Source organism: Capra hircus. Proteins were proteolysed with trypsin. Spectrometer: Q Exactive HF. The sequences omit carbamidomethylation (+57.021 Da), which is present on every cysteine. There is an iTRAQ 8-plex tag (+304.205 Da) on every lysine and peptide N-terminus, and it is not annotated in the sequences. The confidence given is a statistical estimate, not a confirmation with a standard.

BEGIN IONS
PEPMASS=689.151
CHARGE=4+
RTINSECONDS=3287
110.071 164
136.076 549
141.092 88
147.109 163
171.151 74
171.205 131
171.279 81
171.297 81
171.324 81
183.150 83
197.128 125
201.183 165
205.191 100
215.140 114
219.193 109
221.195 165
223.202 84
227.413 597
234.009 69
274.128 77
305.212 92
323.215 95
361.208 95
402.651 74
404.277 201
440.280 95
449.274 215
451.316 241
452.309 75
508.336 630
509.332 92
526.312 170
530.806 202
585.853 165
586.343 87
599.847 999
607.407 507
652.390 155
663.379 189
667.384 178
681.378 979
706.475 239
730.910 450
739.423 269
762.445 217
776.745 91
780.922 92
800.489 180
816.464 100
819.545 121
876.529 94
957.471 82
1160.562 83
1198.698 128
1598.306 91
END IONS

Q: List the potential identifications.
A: {"RPELPPGFYVIGLTGISGSGK": "99%"}

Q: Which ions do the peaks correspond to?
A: immonium Y at 136.08; int LT-H2O at 197.13; int LT at 215.14; whole tag at 305.21; y(5)-H2O^2 at 361.21; b(5)^2 at 449.27; y(1) at 451.32; y(2) at 508.34; b(7)^2 at 526.31; b(8)^2 at 599.85; y(4) at 652.39; b(9)^2 at 681.38; b(10)^2 at 730.91; y(5) at 739.42; b(4) at 800.49

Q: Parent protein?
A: Bifunctional coenzyme A synthase (A0A8C2P558), residues 434 to 454 (other genes whose proteins hold it: 3).

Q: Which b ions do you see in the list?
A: b4, b5, b7, b8, b9 and b10.

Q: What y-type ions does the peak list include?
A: y1, y2, y4 and y5.